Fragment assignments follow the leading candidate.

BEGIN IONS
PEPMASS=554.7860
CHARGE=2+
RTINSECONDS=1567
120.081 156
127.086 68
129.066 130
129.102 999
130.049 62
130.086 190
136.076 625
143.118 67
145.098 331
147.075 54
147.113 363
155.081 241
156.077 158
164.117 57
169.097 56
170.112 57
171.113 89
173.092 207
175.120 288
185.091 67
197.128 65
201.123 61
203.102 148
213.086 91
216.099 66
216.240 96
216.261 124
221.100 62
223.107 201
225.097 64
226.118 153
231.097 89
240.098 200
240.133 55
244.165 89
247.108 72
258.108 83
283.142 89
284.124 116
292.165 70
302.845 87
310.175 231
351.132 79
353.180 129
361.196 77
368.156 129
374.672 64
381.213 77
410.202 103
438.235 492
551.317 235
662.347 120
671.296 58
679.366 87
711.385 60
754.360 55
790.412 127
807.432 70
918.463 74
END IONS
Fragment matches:
y1-H2O 129.102
imm Y 136.076
y4 438.235
y1 147.113
a2 145.098
b2-H2O 155.081
y5 551.317
y2 310.175
b2 173.092
internal EQ-H2O 240.098
y1-NH3 130.086
internal TE-CO 203.102
internal GA 129.066
y7-NH3 790.412
y6-NH3 662.347
b3-H2O 284.124
internal TE-H2O 213.086
internal IG 171.113
internal TE 231.097
internal EQ 258.108
y3 381.213
y8-H2O 918.463
y7 807.432
y2-H2O 292.165
internal IG-CO 143.118
Proposed peptide: ATEQQIGAYK - confident
Calculated mass: 1107.5560 Da | Measured neutral mass: 1107.557 Da

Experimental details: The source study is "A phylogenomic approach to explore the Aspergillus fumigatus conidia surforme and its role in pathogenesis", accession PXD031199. Sample conditions: material: conidial surface peptides (trypsin shaving); medium: potato dextrose agar. The protease used was trypsin. These spectra were measured on Q Exactive HF.